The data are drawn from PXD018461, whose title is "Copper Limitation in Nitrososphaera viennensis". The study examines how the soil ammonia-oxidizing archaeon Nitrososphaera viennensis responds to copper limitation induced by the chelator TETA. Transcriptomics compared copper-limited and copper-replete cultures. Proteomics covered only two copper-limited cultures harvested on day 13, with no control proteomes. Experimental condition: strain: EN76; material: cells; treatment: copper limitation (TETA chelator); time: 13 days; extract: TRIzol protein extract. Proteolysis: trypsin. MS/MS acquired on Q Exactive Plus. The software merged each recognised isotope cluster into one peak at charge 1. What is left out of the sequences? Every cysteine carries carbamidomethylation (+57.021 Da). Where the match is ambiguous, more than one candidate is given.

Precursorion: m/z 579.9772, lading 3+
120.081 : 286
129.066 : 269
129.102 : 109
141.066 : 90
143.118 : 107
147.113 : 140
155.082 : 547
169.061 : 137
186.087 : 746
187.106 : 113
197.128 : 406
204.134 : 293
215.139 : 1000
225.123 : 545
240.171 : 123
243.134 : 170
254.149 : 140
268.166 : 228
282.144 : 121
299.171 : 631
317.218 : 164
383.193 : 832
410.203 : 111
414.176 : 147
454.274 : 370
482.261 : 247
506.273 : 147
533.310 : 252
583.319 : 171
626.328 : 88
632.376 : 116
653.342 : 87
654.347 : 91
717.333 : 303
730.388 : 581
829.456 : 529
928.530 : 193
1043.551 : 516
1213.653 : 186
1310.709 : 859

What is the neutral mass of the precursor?
1736.910 Da. Working: subtract the proton mass 1.00728 from the m/z, then multiply by 3.

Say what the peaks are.
ion	m/z
y1	147.113
y2	204.134
y3	317.218
y4	454.274
y5	583.319
y6	730.388
y7	829.456
y8	928.530
y9	1043.551
y11	1213.653
y12	1310.709
b2	243.134
y1-H2O	129.102
y2-NH3	187.106
b2-H2O	225.123
b3-H2O	282.144
b4-H2O	410.203
a2	215.139
int. PG	155.082
int. GQ	186.087
int. PGI	268.166
int. LGQ	299.171
int. PGID	383.193
int. FEH	414.176
int. PGIDV	482.261
F immonium	120.081

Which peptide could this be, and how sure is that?
ELGQPGIDVVFEHIGK (99%)

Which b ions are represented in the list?
b2.

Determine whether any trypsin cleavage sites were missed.
None.

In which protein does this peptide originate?
Putative NAD-dependent alcohol dehydrogenase (adh4, A0A060HUC6), residues 237 to 252.